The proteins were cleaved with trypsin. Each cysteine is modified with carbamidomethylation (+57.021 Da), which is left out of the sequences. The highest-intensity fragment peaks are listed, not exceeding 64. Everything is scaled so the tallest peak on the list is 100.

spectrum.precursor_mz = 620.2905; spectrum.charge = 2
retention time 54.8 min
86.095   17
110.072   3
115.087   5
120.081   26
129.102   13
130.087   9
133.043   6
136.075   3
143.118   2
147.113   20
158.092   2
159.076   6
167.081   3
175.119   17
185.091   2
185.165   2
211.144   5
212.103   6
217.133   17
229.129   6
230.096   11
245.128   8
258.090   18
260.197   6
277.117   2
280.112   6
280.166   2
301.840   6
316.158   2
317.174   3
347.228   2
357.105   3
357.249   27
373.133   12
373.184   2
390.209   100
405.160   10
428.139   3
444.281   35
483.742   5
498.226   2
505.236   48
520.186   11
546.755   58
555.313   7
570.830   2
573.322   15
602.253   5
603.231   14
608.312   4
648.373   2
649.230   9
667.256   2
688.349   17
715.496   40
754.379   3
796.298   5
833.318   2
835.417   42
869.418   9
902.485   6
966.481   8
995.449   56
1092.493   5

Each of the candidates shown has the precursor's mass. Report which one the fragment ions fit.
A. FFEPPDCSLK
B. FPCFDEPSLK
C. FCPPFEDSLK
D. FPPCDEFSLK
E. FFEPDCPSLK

FPCFDEPSLK, listed as B. Matches (b and y ions) = 5 for A, 15 for B, 7 for C, 8 for D and 7 for E.

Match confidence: confident
Assigned peaks: 86.095: immonium L/I, 120.081: immonium F, 129.102: y1-H2O, 130.087: y1-NH3, 133.043: immonium C(cam), 147.113: y1, 167.081: internal PS-H2O, 185.091: internal PS, 217.133: a2, 230.096: internal PC-CO, 245.128: b2, 258.090: internal PC, 260.197: y2, 347.228: y3, 405.160: b3, 444.281: y4, 498.226: y8^2, 520.186: internal PCFD, 546.755: y9^2, 555.313: y5-H2O, 573.322: y5, 649.230: internal PCFDE, 667.256: b5, 688.349: y6, 796.298: b6, 835.417: y7, 995.449: y8, 1092.493: y9